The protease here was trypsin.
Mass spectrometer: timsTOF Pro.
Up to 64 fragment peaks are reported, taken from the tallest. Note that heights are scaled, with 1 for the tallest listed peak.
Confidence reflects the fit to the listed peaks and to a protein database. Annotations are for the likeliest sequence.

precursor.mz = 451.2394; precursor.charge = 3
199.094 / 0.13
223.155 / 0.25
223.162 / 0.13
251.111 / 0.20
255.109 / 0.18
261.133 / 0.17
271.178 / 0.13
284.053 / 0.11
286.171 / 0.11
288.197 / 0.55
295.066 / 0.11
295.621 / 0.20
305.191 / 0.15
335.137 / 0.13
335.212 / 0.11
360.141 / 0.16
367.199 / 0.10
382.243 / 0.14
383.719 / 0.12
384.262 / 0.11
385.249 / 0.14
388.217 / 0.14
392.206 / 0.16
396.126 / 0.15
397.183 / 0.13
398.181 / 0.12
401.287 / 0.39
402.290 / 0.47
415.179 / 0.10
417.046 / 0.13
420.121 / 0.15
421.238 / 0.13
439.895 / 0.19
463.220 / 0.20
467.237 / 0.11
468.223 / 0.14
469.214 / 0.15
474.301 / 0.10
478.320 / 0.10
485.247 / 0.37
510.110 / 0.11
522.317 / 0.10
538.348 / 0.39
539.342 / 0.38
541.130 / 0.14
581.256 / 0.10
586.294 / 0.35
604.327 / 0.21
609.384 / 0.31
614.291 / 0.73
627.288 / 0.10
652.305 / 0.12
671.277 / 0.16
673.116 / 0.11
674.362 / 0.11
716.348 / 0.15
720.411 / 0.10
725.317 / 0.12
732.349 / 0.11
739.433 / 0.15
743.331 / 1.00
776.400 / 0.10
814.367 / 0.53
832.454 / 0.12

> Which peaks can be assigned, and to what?
743.33 → b6
614.29 → b5
814.37 → b7
401.29 → y3
538.35 → y4
485.25 → b4
586.29 → a5
609.38 → y5
305.19 → y5²⁺
468.22 → b4-NH3
199.09 → b3-NH3²⁺
271.18 → y2-NH3
397.18 → b3-NH3
725.32 → b6-H2O
467.24 → b4-H2O
384.26 → y3-NH3
720.41 → y6-H2O

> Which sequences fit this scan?
QREAEEAHIIR, probability 99%

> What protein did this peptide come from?
histidine kinase (CCNA_01846, A0A0H3C988), residues 218 to 228.

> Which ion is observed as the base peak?
That's b6 at m/z 743.331, in other words the first 6 residues (QREAEE), charge 1+.

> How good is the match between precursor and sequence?
The m/z should be 451.2407 in theory, so the error is -3.0 ppm.